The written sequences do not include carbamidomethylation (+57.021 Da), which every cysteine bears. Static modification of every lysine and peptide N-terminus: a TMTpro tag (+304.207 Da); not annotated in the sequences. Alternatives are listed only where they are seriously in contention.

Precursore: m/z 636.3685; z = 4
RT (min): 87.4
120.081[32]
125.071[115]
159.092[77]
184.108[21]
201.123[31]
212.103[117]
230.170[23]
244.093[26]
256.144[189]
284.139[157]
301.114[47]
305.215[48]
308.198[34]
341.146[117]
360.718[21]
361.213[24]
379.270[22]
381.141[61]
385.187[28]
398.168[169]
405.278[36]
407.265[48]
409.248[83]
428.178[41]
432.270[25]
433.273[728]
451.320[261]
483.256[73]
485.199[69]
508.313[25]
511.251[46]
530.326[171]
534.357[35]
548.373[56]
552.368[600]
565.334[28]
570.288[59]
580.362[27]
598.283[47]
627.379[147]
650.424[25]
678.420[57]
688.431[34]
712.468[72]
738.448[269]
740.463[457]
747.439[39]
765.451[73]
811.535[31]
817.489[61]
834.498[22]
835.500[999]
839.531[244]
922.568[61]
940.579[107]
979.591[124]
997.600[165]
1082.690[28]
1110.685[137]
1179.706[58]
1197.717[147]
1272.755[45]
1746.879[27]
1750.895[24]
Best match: QPPLVTGISPNEGIPWTK (0.99)
PTMs: only the fixed ones
Molecular formula: C105[13C]14H190N24[15N]4O32
Calculated mass: 2541.4452 Da
Precursor error: -0.1 ppm
Share of listed intensity explained: 87%
Cleavages seen: 13 of 17
Species: Rattus norvegicus
Measured neutral mass: 2541.445 Da
Stretches of unproven order: P10-I14
Fragment matches:
* 159.092 = immonium W
* 184.108 = PN-CO internal
* 201.123 = VT internal
* 212.103 = PN internal
* 244.093 = NE internal
* 256.144 = PW-CO internal
* 284.139 = PW internal
* 301.114 = NEG internal
* 305.215 = tag ion
* 308.198 = PPL internal
* 341.146 = PNE internal
* 360.718 = y3-H2O++
* 361.213 = y3-NH3++
* 385.187 = PWT internal
* 398.168 = PNEG internal
* 405.278 = a1
* 407.265 = PPLV internal
* 409.248 = y4-H2O++
* 428.178 = SPNE internal
* 433.273 = b1
* 451.320 = y1
* 508.313 = PPLVT internal
* 511.251 = PNEGI internal
* 530.326 = b2
* 534.357 = y2-H2O
* 552.368 = y2
* 565.334 = PPLVTG internal
* 627.379 = b3
* 712.468 = a4
* 738.448 = y3
* 740.463 = b4
* 811.535 = a5
* 817.489 = y4-H2O
* 835.500 = y4
* 839.531 = b5
* 922.568 = b6-H2O
* 940.579 = b6
* 979.591 = b7-H2O
* 997.600 = b7
* 1082.690 = a8
* 1110.685 = b8
* 1179.706 = b9-H2O
* 1197.717 = b9

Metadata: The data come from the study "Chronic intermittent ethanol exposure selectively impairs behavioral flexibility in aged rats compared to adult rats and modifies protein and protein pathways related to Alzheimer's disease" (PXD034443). The material is from Rattus norvegicus. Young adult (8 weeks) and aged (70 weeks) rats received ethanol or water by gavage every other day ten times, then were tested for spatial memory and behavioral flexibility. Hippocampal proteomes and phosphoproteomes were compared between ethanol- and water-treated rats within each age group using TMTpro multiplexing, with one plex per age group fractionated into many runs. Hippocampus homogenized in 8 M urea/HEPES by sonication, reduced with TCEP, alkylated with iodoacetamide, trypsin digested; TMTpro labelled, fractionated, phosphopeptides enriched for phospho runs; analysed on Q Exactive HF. Experimental condition: material: hippocampus; time: aged (70 weeks old at start); tmt mix: ethanol gavage and water gavage rats; fraction: 11. Digestion: trypsin. The measurements were made on Q Exactive HF.